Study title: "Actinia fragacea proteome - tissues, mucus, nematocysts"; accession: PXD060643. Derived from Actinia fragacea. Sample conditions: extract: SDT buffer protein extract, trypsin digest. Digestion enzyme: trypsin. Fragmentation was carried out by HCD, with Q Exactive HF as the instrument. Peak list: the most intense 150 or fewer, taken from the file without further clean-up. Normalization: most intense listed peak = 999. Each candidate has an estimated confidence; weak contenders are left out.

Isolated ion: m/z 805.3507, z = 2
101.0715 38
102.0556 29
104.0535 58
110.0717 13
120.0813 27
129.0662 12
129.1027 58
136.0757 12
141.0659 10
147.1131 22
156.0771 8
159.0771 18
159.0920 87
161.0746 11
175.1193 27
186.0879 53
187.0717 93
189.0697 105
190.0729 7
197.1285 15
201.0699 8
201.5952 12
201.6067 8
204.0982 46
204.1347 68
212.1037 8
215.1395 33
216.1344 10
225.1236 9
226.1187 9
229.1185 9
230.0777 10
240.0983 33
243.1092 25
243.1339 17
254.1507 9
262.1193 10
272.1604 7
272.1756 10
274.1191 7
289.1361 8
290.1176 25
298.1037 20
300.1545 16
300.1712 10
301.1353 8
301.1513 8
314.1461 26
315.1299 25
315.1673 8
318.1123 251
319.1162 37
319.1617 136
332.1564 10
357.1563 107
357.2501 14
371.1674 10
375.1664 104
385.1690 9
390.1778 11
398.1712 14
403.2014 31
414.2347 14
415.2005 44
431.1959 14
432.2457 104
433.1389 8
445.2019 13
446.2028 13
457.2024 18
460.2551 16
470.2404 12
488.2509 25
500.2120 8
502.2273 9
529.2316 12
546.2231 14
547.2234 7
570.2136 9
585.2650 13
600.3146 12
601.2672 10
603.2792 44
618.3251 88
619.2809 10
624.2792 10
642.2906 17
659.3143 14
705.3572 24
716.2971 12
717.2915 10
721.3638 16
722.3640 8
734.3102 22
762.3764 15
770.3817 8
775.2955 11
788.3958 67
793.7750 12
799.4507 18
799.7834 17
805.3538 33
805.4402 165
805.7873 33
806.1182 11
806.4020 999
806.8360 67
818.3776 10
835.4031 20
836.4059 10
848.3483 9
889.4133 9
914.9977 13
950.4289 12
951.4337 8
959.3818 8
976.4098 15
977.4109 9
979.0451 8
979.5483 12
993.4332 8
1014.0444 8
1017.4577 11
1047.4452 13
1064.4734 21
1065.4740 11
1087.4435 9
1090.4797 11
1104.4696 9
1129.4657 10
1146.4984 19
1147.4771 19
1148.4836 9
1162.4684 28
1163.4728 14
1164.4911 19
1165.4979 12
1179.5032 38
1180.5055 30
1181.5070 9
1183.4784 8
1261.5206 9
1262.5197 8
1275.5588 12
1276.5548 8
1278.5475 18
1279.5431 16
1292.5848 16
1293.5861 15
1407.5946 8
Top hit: MGEIDNDNKFNQQG (prob. 99%)
Mods: none
Chemical formula: C65H100N20O26S
Matched intensity: 31%
Bond coverage: 10 of 13
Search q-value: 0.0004
Source protein: Major antigen-like (LOC116302485, A0A6P8ILG1)
Position in protein: 2639-2652
Termini: one end was not made by the enzyme
Order taken from the database: M1-G2, K9-F10, Q13-G14
Assigned peaks: b3 318.1123, b2 189.0697, y2-NH3 187.0717, imm M 104.0535, y2-H2O 186.0879, y2 204.0982, y10 1179.5032, imm Q 101.0715, b3 iso1 319.1162, precursor++ 805.3538, a4 403.2014, y10 iso1 1180.5055, imm E 102.0556, y10-NH3 1162.4684, imm F 120.0813, y3-H2O 314.1461, a3 290.1176, y3-NH3 315.1299, y9 1064.4734, y7 835.4031, b10-H2O 1146.4984, b10-NH3 1147.4771, b10 1164.4911, b11 1278.5475, y6 721.3638, y11 1292.5848, b11 iso1 1279.5431, int(GEI) 300.1545, y11 iso1 1293.5861, y10-NH3 iso1 1163.4728, b5 546.2231, b4 431.1959, y4 446.2028, y9-NH3 1047.4452, y8 950.4289, y11-NH3 1275.5588, b10 iso1 1165.4979, int(FNQ) 390.1778, y9 iso1 1065.4740, a2 161.0746, b7 775.2955, y3 332.1564, y7-NH3 818.3776, y7 iso1 836.4059, int(NQQ) 371.1674, b10-NH3 iso1 1148.4836, b11-NH3 1261.5206, y10 iso2 1181.5070, b9-H2O++ 500.2120, b11-NH3 iso1 1262.5197, y11-NH3 iso1 1276.5548, y8 iso1 951.4337, y6 iso1 722.3640, b5 iso1 547.2234, b2 iso1 190.0729